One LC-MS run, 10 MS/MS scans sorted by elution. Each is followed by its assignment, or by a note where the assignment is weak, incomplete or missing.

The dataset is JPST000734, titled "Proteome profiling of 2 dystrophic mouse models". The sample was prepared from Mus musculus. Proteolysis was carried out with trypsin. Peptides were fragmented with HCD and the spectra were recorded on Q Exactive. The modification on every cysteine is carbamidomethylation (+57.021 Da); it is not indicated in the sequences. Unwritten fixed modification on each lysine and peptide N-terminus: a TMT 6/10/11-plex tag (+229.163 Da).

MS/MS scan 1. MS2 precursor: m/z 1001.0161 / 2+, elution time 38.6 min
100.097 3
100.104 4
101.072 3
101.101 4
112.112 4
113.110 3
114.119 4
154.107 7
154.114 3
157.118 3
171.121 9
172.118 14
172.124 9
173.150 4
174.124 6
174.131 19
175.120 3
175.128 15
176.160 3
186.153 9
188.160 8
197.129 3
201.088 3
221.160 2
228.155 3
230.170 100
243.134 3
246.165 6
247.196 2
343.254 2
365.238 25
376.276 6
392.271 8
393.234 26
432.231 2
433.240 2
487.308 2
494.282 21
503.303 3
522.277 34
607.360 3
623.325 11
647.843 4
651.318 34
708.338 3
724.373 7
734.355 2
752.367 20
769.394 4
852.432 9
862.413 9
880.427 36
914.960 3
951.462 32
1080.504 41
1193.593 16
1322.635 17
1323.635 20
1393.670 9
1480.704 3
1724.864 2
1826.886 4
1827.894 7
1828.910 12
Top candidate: none found
Neutral mass: 2000.018 Da

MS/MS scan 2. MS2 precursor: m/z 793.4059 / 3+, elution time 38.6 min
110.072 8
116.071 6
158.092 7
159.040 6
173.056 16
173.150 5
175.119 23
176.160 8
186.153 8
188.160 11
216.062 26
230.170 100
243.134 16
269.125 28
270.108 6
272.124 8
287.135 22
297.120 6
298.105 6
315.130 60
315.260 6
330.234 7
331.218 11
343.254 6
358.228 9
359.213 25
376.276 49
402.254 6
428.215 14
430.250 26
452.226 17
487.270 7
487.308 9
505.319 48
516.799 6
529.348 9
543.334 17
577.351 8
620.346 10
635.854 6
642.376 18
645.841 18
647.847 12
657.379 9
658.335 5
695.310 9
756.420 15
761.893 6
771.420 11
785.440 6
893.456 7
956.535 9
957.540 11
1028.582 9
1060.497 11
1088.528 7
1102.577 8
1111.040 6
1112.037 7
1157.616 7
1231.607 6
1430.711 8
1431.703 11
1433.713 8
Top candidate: EAINQGMDEELE[+14.0157]RDEK
How sure: 0.70
Next best: EAINQGMDE[+14.0157]ELERDEK [0.05]; EAINQGMDEE[+14.0157]LERDEK [0.05]; EAINQGMDEELER[+14.0157]DEK [0.05]
The site of the modification is ambiguous.
Neutral mass: 2377.196 Da
Peak annotations for the first candidate: 230.170 cleaved tag, 331.218 a(1)+, 359.213 b(1)+, 376.276 y(1)+, 402.254 a(2)+, 430.250 b(2)+, 487.308 y(2)-H2O+, 505.319 y(2)+, 516.799 y(6)++, 543.334 b(3)+, 620.346 y(3)+, 645.841 y(8)++, 657.379 b(4)+, 785.440 b(5)+, 1088.528 b(8)+

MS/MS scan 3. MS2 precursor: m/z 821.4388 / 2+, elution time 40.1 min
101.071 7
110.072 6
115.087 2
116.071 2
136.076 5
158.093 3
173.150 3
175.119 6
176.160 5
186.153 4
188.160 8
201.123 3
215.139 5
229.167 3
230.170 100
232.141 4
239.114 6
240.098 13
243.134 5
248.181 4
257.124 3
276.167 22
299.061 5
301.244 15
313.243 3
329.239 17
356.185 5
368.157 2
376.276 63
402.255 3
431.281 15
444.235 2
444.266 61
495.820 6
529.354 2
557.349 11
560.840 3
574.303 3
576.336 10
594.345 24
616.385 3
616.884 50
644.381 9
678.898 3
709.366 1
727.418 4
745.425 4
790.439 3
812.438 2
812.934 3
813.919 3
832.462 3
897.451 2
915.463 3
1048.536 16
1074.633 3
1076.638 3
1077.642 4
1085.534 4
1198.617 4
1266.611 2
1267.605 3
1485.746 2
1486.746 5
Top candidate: VDLSTSTDW[+31.9898]K
How sure: 0.90
Next best: none
Chemical formula: C66[13C]8H118N14[15N]2O25 | Calculated monoisotopic mass: 1640.8663 Da | Neutral mass: 1640.863 Da
Peak annotations: 201.123 internal-LS, 230.170 cleaved tag, 301.244 a(1)+, 329.239 b(1)+, 376.276 y(1)+, 444.266 b(2)+, 529.354 a(3)+, 557.349 b(3)+, 576.336 y(2)-H2O+, 594.345 y(2)+, 616.385 a(4)+, 644.381 b(4)+, 709.366 y(3)+, 727.418 b(5)-H2O+, 745.425 b(5)+, 812.438 prec-H2O++, 812.934 prec-NH3++, 832.462 b(6)+, 897.451 y(5)+, 1048.536 b(8)+, 1085.534 y(7)+, 1198.617 y(8)+, 1266.611 b(9)+

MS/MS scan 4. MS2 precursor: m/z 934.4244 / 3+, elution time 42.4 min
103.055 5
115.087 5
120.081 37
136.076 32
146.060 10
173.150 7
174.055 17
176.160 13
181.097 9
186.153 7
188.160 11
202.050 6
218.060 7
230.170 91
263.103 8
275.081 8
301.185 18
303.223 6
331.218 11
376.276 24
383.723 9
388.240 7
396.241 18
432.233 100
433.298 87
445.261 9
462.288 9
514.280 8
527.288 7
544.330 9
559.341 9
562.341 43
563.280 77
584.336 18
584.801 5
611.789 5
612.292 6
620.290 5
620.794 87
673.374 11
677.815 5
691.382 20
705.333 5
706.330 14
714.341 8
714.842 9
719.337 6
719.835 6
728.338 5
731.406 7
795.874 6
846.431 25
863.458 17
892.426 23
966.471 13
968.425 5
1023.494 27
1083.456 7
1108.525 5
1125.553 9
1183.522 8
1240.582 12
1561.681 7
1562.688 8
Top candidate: TGGRFDFDDGGTYCGGW[+31.9898]EEGK
How sure: 0.90
Next best: none
Chemical formula: C115[13C]8H175N29[15N]2O42S | Calculated monoisotopic mass: 2800.2441 Da | Neutral mass: 2800.251 Da
Peak annotations: 120.081 immonium F, 136.076 immonium Y, 218.060 internal-CG, 230.170 cleaved tag, 263.103 internal-FD, 275.081 internal-CGG, 301.185 b(4)++, 303.223 a(1)+, 331.218 b(1)+, 376.276 y(1)+, 388.240 b(2)+, 432.233 b(6)++, 433.298 y(2)+, 445.261 b(3)+, 544.330 y(3)-H2O+, 562.341 y(3)+, 563.280 b(8)++, 584.336 b(4)-NH3+, 611.789 b(9)-H2O++, 612.292 b(9)-H2O++ isotope, 620.794 b(9)++, 673.374 y(4)-H2O+, 677.815 b(11)++, 691.382 y(4)+, 719.337 b(12)-H2O++, 719.835 b(12)-H2O++ isotope, 728.338 b(12)++, 731.406 b(5)-NH3+, 846.431 b(6)-NH3+, 863.458 b(6)+, 892.426 y(5)-NH3+, 966.471 y(6)+, 1023.494 y(7)+, 1108.525 b(8)-NH3+, 1125.553 b(8)+, 1183.522 y(8)+, 1240.582 b(9)+, 1561.681 y(12)+, 1562.688 y(12)+ isotope

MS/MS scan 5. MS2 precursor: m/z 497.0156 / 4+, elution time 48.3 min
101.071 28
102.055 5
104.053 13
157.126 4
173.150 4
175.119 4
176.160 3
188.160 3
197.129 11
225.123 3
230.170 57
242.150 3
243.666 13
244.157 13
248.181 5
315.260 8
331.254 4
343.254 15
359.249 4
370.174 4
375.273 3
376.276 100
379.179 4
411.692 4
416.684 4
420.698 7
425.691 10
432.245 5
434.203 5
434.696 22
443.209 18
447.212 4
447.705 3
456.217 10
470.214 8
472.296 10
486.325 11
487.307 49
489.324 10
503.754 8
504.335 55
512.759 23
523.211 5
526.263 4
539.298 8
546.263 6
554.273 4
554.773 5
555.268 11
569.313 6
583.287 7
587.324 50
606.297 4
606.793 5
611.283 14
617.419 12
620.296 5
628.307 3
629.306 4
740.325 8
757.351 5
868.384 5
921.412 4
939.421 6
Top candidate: IEDEQALGMQLQK with an aluminium ion in place of three protons (+23.958 Da) (unlocalised)
How sure: 0.90
Next best: none
Neutral mass: 1984.033 Da
Peak annotations: 101.071 immonium Q, 102.055 immonium E, 104.053 immonium M, 230.170 cleaved tag, 242.150 internal-QL, 244.157 y(2)-NH3++, 315.260 a(1)+, 343.254 b(1)+, 359.249 y(1)-NH3+, 376.276 y(1)+, 472.296 b(2)+, 486.325 y(2)-H2O+, 487.307 y(2)-NH3+, 504.335 y(2)+, 569.313 b(3)-H2O+, 587.324 b(3)+, 617.419 y(3)+, 740.325 b(4)+, 868.384 b(5)+, 921.412 b(6)-H2O+, 939.421 b(6)+

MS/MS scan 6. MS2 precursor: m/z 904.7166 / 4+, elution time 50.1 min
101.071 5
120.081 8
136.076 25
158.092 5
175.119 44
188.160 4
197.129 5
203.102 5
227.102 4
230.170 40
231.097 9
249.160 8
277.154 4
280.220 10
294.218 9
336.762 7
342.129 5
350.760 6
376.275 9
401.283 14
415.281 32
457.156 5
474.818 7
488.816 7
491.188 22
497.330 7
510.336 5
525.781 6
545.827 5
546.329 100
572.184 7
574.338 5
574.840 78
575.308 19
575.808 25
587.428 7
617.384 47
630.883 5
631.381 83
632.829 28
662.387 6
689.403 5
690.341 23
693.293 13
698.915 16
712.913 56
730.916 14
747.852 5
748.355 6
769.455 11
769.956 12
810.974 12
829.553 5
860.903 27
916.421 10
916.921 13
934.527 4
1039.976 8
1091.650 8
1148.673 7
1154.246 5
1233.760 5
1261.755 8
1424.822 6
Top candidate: KLEFDGLYITEQPEDDDVKGQW[+31.9898]DR
How sure: 0.85
Next best: none
Chemical formula: C152[13C]12H250N35[15N]3O53 | Calculated monoisotopic mass: 3614.8349 Da | Neutral mass: 3614.837 Da
Peak annotations: 101.071 immonium Q, 120.081 immonium F, 136.076 immonium Y, 158.092 y(1)-NH3+, 175.119 y(1)+, 203.102 internal-TE-CO, 227.102 internal-PE, 230.170 cleaved tag, 231.097 internal-TE, 249.160 internal-LY-CO, 277.154 internal-LY, 294.218 b(1)++, 342.129 internal-PED, 350.760 b(2)++, 415.281 b(3)++, 457.156 internal-PEDD, 488.816 b(4)++, 491.188 y(3)-NH3+, 525.781 y(6)++, 546.329 b(5)++, 572.184 internal-PEDDD, 574.840 b(6)++, 575.308 y(7)++, 575.808 y(7)++ isotope, 587.428 b(1)+, 631.381 b(7)++, 632.829 y(8)++, 690.341 y(9)++, 693.293 y(5)+, 712.913 b(8)++, 747.852 y(10)++, 748.355 y(10)++ isotope, 769.455 b(9)++, 769.956 b(9)++ isotope, 810.974 b(10)-H2O++, 829.553 b(3)+, 860.903 y(12)++, 916.421 y(13)-NH3++, 916.921 y(13)-NH3++ isotope, 1039.976 y(15)++, 1091.650 b(5)+, 1148.673 b(6)+, 1233.760 a(7)+, 1261.755 b(7)+, 1424.822 b(8)+

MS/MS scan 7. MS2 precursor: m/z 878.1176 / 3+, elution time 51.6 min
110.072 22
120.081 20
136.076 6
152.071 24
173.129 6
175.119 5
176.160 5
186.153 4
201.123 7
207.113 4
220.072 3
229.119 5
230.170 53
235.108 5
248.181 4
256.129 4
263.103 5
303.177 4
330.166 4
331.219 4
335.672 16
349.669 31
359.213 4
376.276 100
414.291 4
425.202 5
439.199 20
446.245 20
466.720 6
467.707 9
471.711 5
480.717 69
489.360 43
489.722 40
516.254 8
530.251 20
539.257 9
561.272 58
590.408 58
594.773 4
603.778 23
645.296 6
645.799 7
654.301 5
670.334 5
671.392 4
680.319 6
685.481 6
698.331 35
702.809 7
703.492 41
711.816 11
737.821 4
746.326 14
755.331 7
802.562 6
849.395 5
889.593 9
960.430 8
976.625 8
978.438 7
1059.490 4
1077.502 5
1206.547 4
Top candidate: no peptide assigned
Neutral mass: 2631.331 Da

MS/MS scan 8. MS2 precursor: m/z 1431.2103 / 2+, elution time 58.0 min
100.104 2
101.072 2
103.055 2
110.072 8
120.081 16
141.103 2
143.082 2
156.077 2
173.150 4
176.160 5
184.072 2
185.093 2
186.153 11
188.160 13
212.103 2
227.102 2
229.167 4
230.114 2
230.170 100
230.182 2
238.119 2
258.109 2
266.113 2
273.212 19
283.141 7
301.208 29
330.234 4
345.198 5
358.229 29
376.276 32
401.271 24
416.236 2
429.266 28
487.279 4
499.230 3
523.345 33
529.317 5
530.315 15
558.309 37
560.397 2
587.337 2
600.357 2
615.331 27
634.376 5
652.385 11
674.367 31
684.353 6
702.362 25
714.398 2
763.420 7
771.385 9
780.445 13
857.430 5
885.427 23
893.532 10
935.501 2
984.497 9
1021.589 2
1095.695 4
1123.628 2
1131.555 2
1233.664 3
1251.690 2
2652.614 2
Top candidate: AGAEGSS[-18.0106]NVFSMFDQTQIQEFK
How sure: 0.80
Next best: AGAEGS[-18.0106]SNVFSMFDQTQIQEFK [0.05]
The site of the modification is ambiguous.
Neutral mass: 2860.406 Da
Peak annotations for the first candidate: 101.072 immonium Q, 120.081 immonium F, 156.077 internal-S[-18.0106]N-CO, 184.072 internal-S[-18.0106]N, 212.103 internal-QT-H2O, 230.114 internal-QT, 230.170 cleaved tag, 258.109 internal-QE, 273.212 a(1)+, 283.141 internal-S[-18.0106]NV, 301.208 b(1)+, 330.234 a(2)+, 358.229 b(2)+, 376.276 y(1)+, 401.271 a(3)+, 429.266 b(3)+, 523.345 y(2)+, 530.315 a(4)+, 558.309 b(4)+, 587.337 a(5)+, 615.331 b(5)+, 634.376 y(3)-H2O+, 652.385 y(3)+, 674.367 a(6)+, 684.353 b(6)-H2O+, 702.362 b(6)+, 763.420 y(4)-NH3+, 771.385 b(7)+, 780.445 y(4)+, 857.430 y(12)-NH3++, 885.427 b(8)+, 893.532 y(5)+, 984.497 b(9)+, 1021.589 y(6)+, 1131.555 b(10)+, 1233.664 y(8)-NH3+

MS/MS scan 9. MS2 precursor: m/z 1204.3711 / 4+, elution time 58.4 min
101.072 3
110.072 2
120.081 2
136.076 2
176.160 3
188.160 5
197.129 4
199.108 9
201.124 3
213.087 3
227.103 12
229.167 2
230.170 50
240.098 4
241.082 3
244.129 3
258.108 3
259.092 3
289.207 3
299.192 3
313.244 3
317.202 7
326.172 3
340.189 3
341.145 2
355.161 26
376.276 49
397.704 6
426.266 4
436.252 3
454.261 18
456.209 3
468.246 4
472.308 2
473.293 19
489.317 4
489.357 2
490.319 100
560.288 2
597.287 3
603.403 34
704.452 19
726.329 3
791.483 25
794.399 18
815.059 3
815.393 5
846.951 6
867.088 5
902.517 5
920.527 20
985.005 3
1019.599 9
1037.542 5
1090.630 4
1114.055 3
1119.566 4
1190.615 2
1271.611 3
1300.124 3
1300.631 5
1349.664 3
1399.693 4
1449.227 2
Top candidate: SHPQDPIDTKDFEQECGVGVVVTPEQIEEAVESTINK as its M+2 isotope
How sure: 0.95
Next best: none
Chemical formula: C200[13C]12H338N49[15N]3O72S | Calculated monoisotopic mass: 4811.4420 Da | Neutral mass: 4813.455 Da (M+2 peak)
Peak annotations: 101.072 immonium Q, 110.072 immonium H, 120.081 immonium F, 199.108 internal-TP, 201.124 internal-VT, 213.087 internal-DP, 227.103 internal-PE, 230.170 cleaved tag, 240.098 internal-EQ-H2O, 241.082 internal-EE-H2O, 258.108 internal-EQ, 259.092 internal-EE, 289.207 a(1)+, 317.202 b(1)+, 326.172 internal-DPI, 340.189 b(4)++, 341.145 internal-PQD, 355.161 internal-PEQ, 376.276 y(1)+, 397.704 b(5)++, 426.266 a(2)+, 436.252 b(2)-H2O+, 454.261 b(2)+, 456.209 internal-TPEQ, 468.246 internal-PEQI, 472.308 y(2)-H2O+, 473.293 y(2)-NH3+, 490.319 y(2)+, 560.288 b(8)++, 597.287 internal-PEQIE, 603.403 y(3)+, 704.452 y(4)+, 726.329 internal-PEQIEE, 791.483 y(5)+, 794.399 b(5)+, 815.059 b(17)+++, 815.393 b(17)+++ isotope, 846.951 b(11)++, 867.088 b(19)+++, 902.517 y(6)-H2O+, 920.527 y(6)+, 985.005 b(13)++, 1019.599 y(7)+, 1090.630 y(8)+, 1119.566 b(8)+, 1271.611 b(18)++, 1300.124 b(19)++, 1300.631 b(19)++ isotope, 1349.664 b(20)++

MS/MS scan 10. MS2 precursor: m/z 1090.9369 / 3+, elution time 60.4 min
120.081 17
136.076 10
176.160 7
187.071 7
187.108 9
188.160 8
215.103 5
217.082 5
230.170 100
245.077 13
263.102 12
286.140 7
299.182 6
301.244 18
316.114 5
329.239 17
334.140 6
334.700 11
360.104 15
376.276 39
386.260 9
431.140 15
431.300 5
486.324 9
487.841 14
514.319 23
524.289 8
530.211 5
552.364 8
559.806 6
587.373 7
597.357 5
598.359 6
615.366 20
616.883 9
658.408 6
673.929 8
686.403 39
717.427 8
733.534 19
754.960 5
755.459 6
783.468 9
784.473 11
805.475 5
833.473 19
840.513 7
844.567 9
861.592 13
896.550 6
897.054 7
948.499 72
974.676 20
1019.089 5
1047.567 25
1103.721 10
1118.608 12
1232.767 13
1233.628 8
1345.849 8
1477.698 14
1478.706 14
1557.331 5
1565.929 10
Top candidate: VGQTAFDVADEDILGYLEELQKK as its M+2 isotope
How sure: 0.99
Next best: none
Chemical formula: C139[13C]12H241N30[15N]3O46 | Calculated monoisotopic mass: 3267.7847 Da | Neutral mass: 3269.789 Da (M+2 peak)
Peak annotations: 120.081 immonium F, 136.076 immonium Y, 187.071 internal-AD, 187.108 internal-DV-CO, 215.103 internal-DV, 217.082 internal-DE-CO, 230.170 cleaved tag, 245.077 internal-DE, 263.102 internal-FD, 286.140 internal-DVA, 301.244 a(1)+, 316.114 internal-ADE, 329.239 b(1)+, 334.140 internal-AFD, 360.104 internal-DED, 376.276 y(1)+, 386.260 b(2)+, 431.140 internal-ADED, 431.300 y(3)++, 486.324 a(3)+, 487.841 y(4)++, 514.319 b(3)+, 552.364 y(5)++, 587.373 a(4)+, 597.357 b(4)-H2O+, 598.359 b(4)-H2O+ isotope, 615.366 b(4)+, 616.883 y(6)++, 658.408 a(5)+, 686.403 b(5)+, 733.534 y(2)+, 754.960 y(8)++, 755.459 y(8)++ isotope, 783.468 y(9)++, 805.475 a(6)+, 833.473 b(6)+, 844.567 y(3)-NH3+, 861.592 y(3)+, 896.550 y(11)++, 897.054 y(11)++ isotope, 948.499 b(7)+, 974.676 y(4)+, 1047.567 b(8)+, 1103.721 y(5)+, 1118.608 b(9)+, 1232.767 y(6)+, 1233.628 b(10)+, 1345.849 y(7)+, 1477.698 b(12)+, 1478.706 b(12)+ isotope, 1565.929 y(9)+